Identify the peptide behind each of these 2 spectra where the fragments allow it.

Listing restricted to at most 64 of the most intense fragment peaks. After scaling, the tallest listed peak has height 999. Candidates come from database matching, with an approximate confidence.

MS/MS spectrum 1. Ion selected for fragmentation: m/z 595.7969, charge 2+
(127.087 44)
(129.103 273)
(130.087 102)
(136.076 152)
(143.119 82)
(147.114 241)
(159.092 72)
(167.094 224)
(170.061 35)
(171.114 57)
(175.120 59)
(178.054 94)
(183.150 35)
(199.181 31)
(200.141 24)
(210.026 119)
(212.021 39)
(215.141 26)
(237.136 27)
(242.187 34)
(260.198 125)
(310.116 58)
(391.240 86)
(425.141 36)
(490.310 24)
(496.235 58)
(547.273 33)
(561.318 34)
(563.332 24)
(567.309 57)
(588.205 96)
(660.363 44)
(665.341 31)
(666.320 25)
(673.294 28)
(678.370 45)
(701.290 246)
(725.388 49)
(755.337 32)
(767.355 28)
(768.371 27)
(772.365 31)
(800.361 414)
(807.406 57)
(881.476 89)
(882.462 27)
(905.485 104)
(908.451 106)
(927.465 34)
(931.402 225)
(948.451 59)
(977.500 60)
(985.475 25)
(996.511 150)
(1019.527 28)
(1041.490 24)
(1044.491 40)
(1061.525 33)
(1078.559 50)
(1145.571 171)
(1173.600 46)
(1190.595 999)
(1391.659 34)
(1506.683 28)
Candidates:
#1 [Carbamidomethyl]-HDDYLVMLK | 55%
#2 H[Carbamidomethyl]DDYLVMLK | 35%
Fragment ions for the leading candidate: y1-18 (129.103); y1-17 (130.087); imm(Y) (136.076); y1 (147.114); a1 (167.094); y2-18 (242.187); y2 (260.198); b2 (310.116); y3 (391.240); b3 (425.141); y4 (490.310); b4 (588.205); a5 (673.294); b5 (701.290); a6 (772.365); b6 (800.361); y7 (881.476); b7 (931.402); y8 (996.511); b8 (1044.491); p (1190.595)

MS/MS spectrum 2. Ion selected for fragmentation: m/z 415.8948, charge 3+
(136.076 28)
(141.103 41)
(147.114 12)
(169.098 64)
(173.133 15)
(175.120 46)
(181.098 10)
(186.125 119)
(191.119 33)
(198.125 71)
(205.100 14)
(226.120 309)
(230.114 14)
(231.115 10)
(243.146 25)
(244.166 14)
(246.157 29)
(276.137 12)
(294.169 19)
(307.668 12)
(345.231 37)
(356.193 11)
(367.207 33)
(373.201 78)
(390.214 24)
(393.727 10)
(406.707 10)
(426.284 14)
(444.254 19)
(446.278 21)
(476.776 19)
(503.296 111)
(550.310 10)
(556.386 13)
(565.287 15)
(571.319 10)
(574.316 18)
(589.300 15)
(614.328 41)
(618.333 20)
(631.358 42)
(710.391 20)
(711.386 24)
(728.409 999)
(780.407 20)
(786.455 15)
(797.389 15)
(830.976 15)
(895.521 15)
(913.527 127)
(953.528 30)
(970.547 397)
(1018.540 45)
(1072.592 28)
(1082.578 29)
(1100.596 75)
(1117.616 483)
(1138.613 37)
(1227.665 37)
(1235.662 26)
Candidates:
#1 GAFGK[Carbamidomethyl]PQGTVAR | 70%
#2 [Carbamidomethyl]-GAFGKPQGTVAR | 20%
Fragment ions for the leading candidate: y1 (175.120); int(PQ-28) (198.125); int(FG) (205.100); int(PQ) (226.120); y5-18^2 (243.146); y2 (246.157); b3 (276.137); y6-17^2 (307.668); y7-17^2 (356.193); int(FGK[Carbamidomethyl]) (390.214); y4 (446.278); y9-18^2 (476.776); y5 (503.296); y10-18^2 (550.310); y6-17 (614.328); y6 (631.358); y7-17 (711.386); y7 (728.409); y8-18 (895.521); y8 (913.527); y9-17 (953.528); y9 (970.547); y10-17 (1100.596); y10 (1117.616)

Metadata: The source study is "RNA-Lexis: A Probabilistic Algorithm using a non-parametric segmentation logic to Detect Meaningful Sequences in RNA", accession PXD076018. Species of origin: Homo sapiens. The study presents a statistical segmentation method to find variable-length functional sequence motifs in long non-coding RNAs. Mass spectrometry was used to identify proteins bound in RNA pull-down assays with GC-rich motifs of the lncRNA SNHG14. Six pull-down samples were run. Digested with trypsin. The instrument used was Orbitrap Exploris 480. Fragment peaks have been charge-reduced to 1+ wherever their charge could be determined.